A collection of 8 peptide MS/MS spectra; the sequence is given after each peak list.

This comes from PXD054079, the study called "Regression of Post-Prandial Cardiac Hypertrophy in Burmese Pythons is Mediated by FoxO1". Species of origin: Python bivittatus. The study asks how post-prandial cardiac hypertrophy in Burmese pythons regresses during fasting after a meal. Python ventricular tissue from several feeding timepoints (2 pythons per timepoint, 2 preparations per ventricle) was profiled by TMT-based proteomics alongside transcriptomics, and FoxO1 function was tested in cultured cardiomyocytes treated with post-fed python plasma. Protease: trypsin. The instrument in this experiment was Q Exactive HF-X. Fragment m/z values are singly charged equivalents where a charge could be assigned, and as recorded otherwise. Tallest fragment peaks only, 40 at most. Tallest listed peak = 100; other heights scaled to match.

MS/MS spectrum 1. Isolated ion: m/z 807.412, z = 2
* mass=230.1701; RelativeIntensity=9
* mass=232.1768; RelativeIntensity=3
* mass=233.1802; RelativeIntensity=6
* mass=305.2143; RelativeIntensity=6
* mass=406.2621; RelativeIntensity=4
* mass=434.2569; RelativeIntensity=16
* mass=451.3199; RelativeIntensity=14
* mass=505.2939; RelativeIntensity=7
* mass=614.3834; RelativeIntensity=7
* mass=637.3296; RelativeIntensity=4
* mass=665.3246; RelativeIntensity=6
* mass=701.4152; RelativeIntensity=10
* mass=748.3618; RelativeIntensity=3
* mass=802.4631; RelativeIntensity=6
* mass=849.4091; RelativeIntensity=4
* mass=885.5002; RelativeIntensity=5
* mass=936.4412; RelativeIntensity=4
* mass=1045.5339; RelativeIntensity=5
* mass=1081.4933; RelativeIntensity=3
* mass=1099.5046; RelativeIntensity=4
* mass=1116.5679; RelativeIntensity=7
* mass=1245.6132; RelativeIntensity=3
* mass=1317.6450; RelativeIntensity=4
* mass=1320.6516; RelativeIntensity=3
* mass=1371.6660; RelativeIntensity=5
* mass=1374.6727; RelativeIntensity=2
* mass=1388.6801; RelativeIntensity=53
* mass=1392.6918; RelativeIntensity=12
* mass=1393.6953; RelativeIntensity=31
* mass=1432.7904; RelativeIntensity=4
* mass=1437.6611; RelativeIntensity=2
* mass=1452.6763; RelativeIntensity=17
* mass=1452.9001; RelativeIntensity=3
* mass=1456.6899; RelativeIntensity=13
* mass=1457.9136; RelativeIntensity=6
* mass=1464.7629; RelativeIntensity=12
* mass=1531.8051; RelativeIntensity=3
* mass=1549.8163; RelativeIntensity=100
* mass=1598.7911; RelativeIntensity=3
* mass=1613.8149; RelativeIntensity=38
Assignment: [TMTpro]-EAC[Carbamidomethyl]M[Oxidation]TSYK[TMTpro], 0.99
Formula: C56[13C]14H114N12[15N]4O22S2
Fragment ions: 305.2143 cleaved tag, 406.2621 a1+, 434.2569 b1+, 451.3199 y1+, 505.2939 b2+, 614.3834 y2+, 637.3296 a3+, 665.3246 b3+, 701.4152 y3+, 748.3618 b4-CH4SO+, 802.4631 y4+, 849.4091 b5-CH4SO+, 885.5002 y5-CH4SO+, 936.4412 b6-CH4SO+, 1045.5339 y6-CH4SO+, 1099.5046 b7-CH4SO+, 1116.5679 y7-CH4SO+, 1613.8149 precursor+

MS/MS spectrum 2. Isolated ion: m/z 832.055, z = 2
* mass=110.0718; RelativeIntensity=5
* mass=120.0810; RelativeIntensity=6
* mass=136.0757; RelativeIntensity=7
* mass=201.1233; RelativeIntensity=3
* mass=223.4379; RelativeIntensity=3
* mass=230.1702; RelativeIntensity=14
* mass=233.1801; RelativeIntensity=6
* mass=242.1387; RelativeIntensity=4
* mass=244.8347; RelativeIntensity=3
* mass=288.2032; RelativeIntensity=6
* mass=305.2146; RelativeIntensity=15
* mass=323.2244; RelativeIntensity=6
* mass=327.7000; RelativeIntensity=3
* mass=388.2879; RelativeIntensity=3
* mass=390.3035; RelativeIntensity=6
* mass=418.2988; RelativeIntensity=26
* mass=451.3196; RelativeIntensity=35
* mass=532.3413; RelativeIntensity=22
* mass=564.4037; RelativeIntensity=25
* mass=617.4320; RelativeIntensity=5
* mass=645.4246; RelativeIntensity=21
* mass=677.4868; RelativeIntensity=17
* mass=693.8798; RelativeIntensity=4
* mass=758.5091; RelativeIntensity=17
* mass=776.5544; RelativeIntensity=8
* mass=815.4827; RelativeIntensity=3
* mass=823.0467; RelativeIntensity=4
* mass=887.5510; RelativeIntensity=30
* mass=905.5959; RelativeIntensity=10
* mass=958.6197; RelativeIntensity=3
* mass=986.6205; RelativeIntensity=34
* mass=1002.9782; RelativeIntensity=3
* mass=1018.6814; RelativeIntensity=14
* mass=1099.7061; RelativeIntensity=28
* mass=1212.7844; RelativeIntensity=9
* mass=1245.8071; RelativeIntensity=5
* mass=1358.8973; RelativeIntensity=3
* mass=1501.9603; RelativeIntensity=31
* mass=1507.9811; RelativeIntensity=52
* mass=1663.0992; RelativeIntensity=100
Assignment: [TMTpro]-LNILEVILK[TMTpro], 0.99
Formula: C66[13C]14H141N13[15N]4O19
Fragment ions: 305.2146 cleaved tag, 390.3035 a1+, 418.2988 b1+, 451.3196 y1+, 532.3413 b2+, 564.4037 y2+, 617.4320 a3+, 645.4246 b3+, 677.4868 y3+, 758.5091 b4+, 776.5544 y4+, 823.0467 precursor-H2O++, 887.5510 b5+, 905.5959 y5+, 958.6197 a6+, 986.6205 b6+, 1018.6814 y6+, 1099.7061 b7+, 1212.7844 b8+, 1245.8071 y8+, 1663.0992 precursor+

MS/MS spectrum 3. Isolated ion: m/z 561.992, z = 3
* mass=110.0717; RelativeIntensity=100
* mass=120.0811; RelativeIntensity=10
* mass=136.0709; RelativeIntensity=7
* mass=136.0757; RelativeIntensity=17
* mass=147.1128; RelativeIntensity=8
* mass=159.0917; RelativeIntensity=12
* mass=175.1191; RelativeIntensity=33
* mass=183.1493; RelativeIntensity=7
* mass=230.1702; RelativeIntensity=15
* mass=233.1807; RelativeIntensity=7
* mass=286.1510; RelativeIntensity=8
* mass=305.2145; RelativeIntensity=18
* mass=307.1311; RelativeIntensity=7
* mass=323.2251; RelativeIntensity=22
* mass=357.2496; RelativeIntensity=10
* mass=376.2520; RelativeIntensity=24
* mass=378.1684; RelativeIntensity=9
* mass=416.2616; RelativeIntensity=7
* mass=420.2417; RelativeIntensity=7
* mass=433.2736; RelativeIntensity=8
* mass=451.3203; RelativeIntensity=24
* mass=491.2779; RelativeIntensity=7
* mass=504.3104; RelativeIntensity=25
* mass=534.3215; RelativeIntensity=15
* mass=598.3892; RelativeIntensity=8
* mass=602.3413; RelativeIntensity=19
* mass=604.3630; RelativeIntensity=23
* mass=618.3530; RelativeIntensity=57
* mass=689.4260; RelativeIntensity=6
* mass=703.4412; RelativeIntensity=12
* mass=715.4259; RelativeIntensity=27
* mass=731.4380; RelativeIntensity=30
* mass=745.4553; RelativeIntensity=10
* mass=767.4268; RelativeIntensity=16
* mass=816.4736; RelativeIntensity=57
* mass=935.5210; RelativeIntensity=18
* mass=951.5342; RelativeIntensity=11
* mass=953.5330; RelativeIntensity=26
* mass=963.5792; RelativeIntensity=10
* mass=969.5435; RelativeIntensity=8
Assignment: [TMTpro]-AQNLHTLWLQR, 0.99
Formula: C70[13C]7H123N21[15N]2O19
Fragment ions: 110.0717 imm H, 159.0917 imm W, 175.1191 y1+, 286.1510 y2-NH3+, 305.2145 cleaved tag, 376.2520 b1+, 416.2616 y3+, 504.3104 b2+, 602.3413 y4+, 618.3530 b3+, 703.4412 a4+, 715.4259 y5+, 731.4380 b4+, 816.4736 y6+, 935.5210 y7-H2O+, 951.5342 b6-H2O+, 953.5330 y7+, 969.5435 b6+

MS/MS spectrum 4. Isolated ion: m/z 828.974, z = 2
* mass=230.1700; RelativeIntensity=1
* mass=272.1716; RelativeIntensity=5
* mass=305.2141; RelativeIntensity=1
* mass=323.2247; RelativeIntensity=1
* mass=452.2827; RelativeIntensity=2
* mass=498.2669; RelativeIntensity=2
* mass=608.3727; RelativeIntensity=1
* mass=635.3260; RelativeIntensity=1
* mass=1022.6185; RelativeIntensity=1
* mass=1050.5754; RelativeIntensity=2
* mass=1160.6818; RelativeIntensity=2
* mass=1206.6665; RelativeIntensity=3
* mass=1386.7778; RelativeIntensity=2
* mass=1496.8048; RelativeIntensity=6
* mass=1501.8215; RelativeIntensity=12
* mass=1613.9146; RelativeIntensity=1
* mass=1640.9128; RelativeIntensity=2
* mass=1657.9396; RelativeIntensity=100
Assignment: [TMTpro]-FGVTITVHPEPR, 0.90
Formula: C70[13C]7H122N18[15N]2O20
Fragment ions: 272.1716 y2+, 305.2141 cleaved tag, 452.2827 b1+, 498.2669 y4+, 608.3727 b3+, 635.3260 y5+, 1022.6185 b7+

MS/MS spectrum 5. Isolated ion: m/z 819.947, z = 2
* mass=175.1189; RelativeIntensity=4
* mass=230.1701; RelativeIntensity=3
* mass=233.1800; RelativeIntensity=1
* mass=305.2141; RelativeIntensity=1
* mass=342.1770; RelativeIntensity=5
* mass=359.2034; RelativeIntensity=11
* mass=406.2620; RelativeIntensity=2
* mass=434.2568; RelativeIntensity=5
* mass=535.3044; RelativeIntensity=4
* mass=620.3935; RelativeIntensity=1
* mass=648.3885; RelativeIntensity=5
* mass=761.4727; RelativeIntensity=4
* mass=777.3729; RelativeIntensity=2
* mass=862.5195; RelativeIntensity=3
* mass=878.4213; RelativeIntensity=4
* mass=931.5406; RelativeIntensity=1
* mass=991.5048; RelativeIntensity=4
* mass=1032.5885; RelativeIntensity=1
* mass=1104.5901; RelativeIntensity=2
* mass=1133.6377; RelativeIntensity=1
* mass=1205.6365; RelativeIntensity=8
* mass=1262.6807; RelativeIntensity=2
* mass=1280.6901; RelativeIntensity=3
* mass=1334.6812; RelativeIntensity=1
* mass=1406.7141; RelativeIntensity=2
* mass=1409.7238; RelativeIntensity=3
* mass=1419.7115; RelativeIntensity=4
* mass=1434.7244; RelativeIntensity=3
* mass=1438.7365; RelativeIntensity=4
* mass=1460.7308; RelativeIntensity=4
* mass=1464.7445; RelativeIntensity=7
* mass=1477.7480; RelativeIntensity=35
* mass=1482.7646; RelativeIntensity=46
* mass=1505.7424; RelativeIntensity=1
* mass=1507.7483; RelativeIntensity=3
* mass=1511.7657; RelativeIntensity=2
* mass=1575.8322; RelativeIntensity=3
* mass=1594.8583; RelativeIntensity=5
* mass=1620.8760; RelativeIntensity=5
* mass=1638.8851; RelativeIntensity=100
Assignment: [TMTpro]-ETIITSTTEPSR, 0.99
Formula: C63[13C]7H120N16[15N]2O26
Fragment ions: 175.1189 y1+, 305.2141 cleaved tag, 342.1770 y3-NH3+, 359.2034 y3+, 406.2620 a1+, 434.2568 b1+, 535.3044 b2+, 620.3935 a3+, 648.3885 b3+, 761.4727 b4+, 777.3729 y7+, 862.5195 b5+, 878.4213 y8+, 931.5406 b6-H2O+, 991.5048 y9+, 1032.5885 b7-H2O+, 1104.5901 y10+, 1133.6377 b8-H2O+, 1205.6365 y11+, 1262.6807 b9-H2O+, 1280.6901 b9+, 1638.8851 precursor+

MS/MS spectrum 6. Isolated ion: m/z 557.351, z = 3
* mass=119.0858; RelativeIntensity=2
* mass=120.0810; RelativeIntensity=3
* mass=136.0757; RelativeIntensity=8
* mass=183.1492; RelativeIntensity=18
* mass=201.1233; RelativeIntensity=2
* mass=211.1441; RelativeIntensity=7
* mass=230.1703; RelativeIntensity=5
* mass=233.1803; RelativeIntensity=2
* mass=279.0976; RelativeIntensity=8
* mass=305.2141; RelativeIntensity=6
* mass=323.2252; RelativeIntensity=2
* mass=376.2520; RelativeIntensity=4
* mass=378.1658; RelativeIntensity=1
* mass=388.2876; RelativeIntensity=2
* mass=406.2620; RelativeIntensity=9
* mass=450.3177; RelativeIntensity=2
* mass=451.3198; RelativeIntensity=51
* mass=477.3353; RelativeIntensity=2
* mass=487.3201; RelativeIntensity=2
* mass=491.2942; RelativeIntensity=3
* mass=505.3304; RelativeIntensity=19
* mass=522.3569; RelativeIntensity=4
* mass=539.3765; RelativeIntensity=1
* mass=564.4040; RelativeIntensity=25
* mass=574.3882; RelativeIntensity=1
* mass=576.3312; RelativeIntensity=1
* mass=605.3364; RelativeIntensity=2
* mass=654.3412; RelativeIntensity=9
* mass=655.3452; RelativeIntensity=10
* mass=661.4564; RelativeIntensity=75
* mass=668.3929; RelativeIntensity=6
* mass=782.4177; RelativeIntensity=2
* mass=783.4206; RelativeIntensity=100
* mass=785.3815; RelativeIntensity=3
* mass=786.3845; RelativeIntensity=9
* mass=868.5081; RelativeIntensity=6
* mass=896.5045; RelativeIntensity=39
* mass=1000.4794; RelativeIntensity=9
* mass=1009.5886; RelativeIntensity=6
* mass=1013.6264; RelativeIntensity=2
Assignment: [TMTpro]-TVYDLLPLK[TMTpro], 0.99
Formula: C67[13C]14H134N12[15N]4O20
Fragment ions: 136.0757 imm Y, 183.1492 LP-CO internal, 211.1441 LP internal, 279.0976 YD internal, 305.2141 cleaved tag, 378.1658 VYD internal, 406.2620 b1+, 451.3198 y1+, 477.3353 a2+, 487.3201 b2-H2O+, 505.3304 b2+, 564.4040 y2+, 661.4564 y3+, 668.3929 b3+, 783.4206 b4+, 868.5081 a5+, 896.5045 b5+, 1009.5886 b6+

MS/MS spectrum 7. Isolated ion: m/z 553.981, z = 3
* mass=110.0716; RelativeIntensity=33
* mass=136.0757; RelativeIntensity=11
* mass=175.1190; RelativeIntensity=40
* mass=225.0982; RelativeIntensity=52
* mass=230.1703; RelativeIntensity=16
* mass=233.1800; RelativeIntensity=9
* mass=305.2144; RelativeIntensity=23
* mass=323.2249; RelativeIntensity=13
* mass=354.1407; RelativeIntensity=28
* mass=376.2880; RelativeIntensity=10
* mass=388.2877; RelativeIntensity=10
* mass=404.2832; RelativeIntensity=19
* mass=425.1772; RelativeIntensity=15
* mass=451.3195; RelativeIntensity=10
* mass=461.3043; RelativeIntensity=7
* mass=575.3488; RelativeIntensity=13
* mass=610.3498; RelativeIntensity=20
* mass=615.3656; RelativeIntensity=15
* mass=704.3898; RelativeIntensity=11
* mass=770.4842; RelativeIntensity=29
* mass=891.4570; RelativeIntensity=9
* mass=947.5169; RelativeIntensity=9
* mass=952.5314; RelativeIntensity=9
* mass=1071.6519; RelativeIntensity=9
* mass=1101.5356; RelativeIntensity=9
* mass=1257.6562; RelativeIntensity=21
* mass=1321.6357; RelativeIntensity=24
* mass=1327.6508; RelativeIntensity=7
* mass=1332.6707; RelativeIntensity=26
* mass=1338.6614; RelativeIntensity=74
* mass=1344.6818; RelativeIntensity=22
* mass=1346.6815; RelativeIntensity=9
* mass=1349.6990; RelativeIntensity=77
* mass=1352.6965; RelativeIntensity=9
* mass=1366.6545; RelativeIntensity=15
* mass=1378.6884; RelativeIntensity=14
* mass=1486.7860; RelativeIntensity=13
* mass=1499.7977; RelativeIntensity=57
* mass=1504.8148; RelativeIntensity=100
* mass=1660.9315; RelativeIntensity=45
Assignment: [TMTpro]-VGNEADK[TMTpro]YR, 0.90
Formula: C60[13C]14H120N16[15N]4O22
Fragment ions: 136.0757 imm Y, 175.1190 y1+, 305.2144 cleaved tag, 376.2880 a1+, 404.2832 b1+, 461.3043 b2+, 575.3488 b3+, 704.3898 b4+, 770.4842 y3+

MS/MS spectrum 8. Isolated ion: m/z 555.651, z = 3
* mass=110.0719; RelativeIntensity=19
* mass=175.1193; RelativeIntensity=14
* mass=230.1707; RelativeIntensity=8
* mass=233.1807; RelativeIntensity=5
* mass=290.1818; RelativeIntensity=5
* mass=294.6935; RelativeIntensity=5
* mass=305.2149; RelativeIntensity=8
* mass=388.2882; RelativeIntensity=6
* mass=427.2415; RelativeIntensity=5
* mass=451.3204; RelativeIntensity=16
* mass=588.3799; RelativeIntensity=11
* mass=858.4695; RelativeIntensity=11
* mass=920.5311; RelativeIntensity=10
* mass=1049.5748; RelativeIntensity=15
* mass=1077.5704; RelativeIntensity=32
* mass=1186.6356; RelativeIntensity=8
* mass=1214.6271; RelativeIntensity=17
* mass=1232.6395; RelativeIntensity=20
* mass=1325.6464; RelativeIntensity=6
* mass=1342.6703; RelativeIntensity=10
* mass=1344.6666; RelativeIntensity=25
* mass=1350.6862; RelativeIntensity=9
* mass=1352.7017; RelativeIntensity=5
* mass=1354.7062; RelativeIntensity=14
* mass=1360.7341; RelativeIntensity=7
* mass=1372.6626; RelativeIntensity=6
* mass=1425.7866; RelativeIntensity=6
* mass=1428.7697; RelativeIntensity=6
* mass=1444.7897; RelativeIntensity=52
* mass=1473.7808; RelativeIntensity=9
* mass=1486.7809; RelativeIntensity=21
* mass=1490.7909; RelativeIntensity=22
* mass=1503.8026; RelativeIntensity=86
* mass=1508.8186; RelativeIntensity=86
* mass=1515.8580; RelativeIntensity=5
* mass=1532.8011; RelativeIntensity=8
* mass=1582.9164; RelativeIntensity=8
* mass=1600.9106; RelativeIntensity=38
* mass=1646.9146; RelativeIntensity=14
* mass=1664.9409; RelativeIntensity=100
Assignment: [TMTpro]-RVEC[Carbamidomethyl]VEHK[TMTpro], 0.90
Formula: C59[13C]14H123N17[15N]4O20S
Fragment ions: 110.0719 imm H, 294.6935 y2++, 305.2149 cleaved tag, 451.3204 y1+, 588.3799 y2+, 1049.5748 a6+, 1077.5704 b6+, 1186.6356 a7+, 1214.6271 b7+, 1664.9409 precursor+